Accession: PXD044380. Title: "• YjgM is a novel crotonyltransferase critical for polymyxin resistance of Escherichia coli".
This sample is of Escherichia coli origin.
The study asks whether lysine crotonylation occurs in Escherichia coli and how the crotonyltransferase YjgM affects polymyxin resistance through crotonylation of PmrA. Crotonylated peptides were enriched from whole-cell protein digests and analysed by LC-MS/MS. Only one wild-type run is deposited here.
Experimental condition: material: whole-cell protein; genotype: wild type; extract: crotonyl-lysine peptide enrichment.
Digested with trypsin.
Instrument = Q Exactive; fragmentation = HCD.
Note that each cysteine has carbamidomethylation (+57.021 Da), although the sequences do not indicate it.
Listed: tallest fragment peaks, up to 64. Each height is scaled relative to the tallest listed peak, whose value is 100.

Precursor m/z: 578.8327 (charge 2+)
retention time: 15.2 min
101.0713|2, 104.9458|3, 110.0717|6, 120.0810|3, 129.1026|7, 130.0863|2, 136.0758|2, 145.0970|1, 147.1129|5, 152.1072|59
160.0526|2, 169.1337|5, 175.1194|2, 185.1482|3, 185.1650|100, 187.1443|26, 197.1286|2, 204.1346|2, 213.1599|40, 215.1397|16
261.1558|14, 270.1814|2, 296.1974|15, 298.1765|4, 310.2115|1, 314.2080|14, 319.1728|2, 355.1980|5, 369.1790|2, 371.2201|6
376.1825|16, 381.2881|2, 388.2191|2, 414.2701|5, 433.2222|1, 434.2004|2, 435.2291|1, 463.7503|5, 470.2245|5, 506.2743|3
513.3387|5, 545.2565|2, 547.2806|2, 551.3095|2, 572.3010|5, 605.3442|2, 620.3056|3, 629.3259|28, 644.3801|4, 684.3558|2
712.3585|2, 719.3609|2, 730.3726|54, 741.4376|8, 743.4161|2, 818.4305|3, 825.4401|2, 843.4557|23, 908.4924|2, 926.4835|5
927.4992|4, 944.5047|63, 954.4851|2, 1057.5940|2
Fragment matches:
m/z 185.17: a2+
m/z 944.50: y9+
m/z 730.37: y7+
m/z 213.16: b2+
m/z 629.33: y6+
m/z 187.14: internal IT-CO
m/z 843.46: y8+
m/z 215.14: internal IT
m/z 376.18: y4+
m/z 296.20: b3-H2O+
m/z 314.21: b3+
m/z 261.16: y3+
m/z 129.10: y1-H2O+
m/z 463.75: y9-H2O++
m/z 470.22: internal TGK[Crotonyl]D
m/z 572.30: y5+
m/z 355.20: internal TGK[Crotonyl]
m/z 147.11: y1+
m/z 712.36: y7-H2O+
m/z 130.09: y1-NH3+
m/z 825.44: y8-H2O+
m/z 197.13: internal IT-H2O
m/z 1057.59: y10+
m/z 204.13: y2+
m/z 369.18: internal GK[Crotonyl]D
Rank 1: VITLTGK[Crotonyl]DGGK (confidence 0.99)
Formula: C51H89N13O17 | Theoretical neutral mass: 1155.6499 Da | Precursor mass error: +0.8 ppm | Intensity explained: 73% | Cleavages seen: 10 of 10 | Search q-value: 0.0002 | Source protein: Phosphoheptose isomerase (gmhA, P63225) | Location: 141-151 | Neutral mass: 1155.651 Da